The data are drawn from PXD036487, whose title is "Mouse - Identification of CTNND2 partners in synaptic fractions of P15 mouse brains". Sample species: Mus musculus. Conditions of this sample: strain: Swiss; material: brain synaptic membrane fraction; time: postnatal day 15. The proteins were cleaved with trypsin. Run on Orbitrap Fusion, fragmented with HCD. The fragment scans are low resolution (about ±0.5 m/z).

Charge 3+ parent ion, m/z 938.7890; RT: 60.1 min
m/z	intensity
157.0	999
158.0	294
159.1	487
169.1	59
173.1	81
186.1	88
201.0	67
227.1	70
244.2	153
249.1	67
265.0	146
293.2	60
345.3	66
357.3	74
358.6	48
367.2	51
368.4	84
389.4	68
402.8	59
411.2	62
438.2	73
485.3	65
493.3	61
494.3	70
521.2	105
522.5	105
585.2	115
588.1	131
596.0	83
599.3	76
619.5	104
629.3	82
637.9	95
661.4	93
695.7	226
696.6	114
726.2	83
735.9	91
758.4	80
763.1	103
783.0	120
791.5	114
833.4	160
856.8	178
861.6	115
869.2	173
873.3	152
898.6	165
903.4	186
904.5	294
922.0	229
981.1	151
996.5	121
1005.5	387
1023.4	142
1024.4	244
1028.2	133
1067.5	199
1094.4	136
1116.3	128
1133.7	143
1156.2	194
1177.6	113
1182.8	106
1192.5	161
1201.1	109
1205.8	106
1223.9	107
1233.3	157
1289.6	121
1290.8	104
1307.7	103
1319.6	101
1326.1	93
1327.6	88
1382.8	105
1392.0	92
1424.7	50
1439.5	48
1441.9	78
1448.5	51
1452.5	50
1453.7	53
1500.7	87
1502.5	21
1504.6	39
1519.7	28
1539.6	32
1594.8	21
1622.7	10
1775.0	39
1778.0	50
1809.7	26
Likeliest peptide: ANSFQQVRSDGVYEEVTATASQTTPK
Match probability: 0.99
Modified residues: none; Calculated monoisotopic mass: 2813.3468 Da; Precursor mass error: -0.6 ppm; Matched intensity: 18%; Bond coverage: 10 of 25; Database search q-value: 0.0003; From protein: High affinity immunoglobulin gamma Fc receptor I (Fcgr1, P26151); Species: Mus musculus
Peak assignments:
ion	m/z
b2-NH3	169.1
y3 2+	173.1
b2	186.1
y2-NH3	227.1
y2	244.2
y3	345.3
b11 2+	596.0
y6	661.4
b7-NH3	758.4
b14 2+	791.5
y8	833.4
y9	904.5
y10	1005.5
b12	1289.6
b12 13C	1290.8
b25-NH3 2+ or b25-H2O 2+	1326.1